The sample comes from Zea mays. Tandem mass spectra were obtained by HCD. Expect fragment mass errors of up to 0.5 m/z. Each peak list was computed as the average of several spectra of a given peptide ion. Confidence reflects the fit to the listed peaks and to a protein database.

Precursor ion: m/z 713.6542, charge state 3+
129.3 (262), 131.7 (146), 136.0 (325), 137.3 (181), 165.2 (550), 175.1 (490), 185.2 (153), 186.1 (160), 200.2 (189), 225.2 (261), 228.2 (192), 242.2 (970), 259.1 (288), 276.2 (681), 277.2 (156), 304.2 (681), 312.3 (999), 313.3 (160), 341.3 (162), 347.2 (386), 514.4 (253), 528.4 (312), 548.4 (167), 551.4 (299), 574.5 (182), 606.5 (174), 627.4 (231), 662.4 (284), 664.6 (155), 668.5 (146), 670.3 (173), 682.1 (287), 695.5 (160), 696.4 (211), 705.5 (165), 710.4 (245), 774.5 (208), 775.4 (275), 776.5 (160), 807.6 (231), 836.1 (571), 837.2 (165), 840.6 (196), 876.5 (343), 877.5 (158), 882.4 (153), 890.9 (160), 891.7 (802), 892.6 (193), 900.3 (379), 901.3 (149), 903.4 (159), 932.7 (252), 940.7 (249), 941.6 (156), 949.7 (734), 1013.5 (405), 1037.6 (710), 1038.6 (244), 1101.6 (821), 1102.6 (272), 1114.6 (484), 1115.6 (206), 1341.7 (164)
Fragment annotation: 175.1 (y1) | 259.1 (b2-NH3) | 276.2 (b2) | 312.3 (y2) | 347.2 (b3) | 528.4 (y4) | 551.4 (y9 2+) | 606.5 (y10-H2O 2+) | 627.4 (y5) | 774.5 (y6) | 840.6 (y14 2+) | 903.4 (y7) | 932.7 (y16 2+) | 1101.6 (y9) | 1102.6 (y9 isotope)
Top hit: FQALDM(+15.99)TSQPTEM(+15.99)VTDHR [0.99]
Mods: oxidation on M6 and oxidation on M13
Share of listed intensity explained: 29%